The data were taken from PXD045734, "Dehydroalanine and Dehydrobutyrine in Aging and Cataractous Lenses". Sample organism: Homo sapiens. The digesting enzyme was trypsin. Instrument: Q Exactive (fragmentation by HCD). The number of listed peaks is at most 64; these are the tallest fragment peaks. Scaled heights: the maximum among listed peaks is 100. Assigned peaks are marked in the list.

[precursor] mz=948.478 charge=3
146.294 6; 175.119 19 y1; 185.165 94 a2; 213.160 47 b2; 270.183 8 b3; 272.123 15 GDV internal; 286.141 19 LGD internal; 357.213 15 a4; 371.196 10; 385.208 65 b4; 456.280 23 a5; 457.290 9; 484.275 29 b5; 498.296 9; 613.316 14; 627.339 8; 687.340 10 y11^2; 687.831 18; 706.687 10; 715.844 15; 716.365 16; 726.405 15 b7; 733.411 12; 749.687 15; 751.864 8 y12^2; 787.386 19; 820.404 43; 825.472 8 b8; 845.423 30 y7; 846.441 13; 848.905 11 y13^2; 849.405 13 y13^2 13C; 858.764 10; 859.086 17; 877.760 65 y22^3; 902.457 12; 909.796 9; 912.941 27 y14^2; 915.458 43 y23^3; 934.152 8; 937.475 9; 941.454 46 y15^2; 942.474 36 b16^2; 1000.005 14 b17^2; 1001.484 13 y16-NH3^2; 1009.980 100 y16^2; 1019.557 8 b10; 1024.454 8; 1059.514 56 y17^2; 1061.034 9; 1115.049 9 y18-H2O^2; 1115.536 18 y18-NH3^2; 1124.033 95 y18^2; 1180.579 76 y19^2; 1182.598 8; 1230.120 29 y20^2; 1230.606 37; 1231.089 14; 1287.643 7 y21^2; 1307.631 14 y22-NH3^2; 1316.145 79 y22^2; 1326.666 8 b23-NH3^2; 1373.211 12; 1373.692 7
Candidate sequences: {"VLGDVIEVHGKH[+57.0215]EERQDEHGFISR": "doubtful", "VLGDVIEVHGKHEE[+57.0215]RQDEHGFISR": "doubtful", "VLGDVIEVHGKHEERQD[+57.0215]EHGFISR": "doubtful", "VLGDVIEVHGK[+57.0215]HEERQDEHGFISR": "doubtful"}
The doubt is over which residue is modified.
Neutral mass: 2842.412 Da